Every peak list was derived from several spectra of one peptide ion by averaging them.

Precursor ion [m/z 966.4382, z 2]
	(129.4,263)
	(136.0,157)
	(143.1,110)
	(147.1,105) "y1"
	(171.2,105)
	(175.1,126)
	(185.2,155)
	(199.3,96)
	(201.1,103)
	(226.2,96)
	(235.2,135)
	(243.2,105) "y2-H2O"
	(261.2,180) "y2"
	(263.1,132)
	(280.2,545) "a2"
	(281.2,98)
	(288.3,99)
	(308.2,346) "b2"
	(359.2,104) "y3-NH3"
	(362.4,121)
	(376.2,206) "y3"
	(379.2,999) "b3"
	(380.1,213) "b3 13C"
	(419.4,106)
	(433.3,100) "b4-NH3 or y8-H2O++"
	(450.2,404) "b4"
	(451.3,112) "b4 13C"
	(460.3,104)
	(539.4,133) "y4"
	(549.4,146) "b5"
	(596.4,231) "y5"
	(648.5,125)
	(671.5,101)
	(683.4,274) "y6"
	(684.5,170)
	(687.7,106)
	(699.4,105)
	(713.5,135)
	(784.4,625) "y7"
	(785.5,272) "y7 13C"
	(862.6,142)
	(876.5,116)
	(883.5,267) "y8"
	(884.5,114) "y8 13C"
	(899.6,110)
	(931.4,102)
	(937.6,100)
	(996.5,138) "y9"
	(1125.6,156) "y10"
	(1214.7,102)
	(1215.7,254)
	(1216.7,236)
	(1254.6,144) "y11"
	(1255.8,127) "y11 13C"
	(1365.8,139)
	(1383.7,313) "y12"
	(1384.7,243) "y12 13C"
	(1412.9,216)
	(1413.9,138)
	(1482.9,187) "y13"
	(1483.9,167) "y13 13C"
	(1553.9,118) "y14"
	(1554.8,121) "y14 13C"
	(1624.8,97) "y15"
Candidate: C[Carbamidomethyl]FAAVEEELVTSGYDNK (0.99)
PTMs: carbamidomethylation on C1

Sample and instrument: Source species: Zea mays. Fragmentation method: HCD. Low-resolution MS/MS; allow 0.5 m/z on fragment masses.